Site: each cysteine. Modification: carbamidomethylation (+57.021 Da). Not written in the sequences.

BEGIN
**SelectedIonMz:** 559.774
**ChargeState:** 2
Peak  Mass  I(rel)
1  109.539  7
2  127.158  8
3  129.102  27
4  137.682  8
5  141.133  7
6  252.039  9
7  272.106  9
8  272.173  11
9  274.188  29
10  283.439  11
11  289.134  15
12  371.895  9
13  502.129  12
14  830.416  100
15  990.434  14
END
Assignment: KCPWTGDVR
P(correct): 90%
Mods: only the fixed ones
Formula: C48H75N15O14S
Monoisotopic mass: 1117.5339 Da
Matched intensity: 60%
Backbone bonds with an ion: 3 of 8
Residues the ladder does not order: P3-D7, V8-R9
Fragment matches:
ion	m/z
y2	274.188
y7	830.416
y8	990.434
b2	289.134
b2-NH3	272.106

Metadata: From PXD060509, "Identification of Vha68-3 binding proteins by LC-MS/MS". Taxonomy: Drosophila melanogaster. Conditions of this sample: strain: S2 cell line; material: cells; extract: anti-HA immunoprecipitate, in-gel digest. Proteolysis: trypsin. For these measurements the instrument was Orbitrap Fusion Lumos. Fragments with a clear isotope pattern were recalculated as singly charged ions.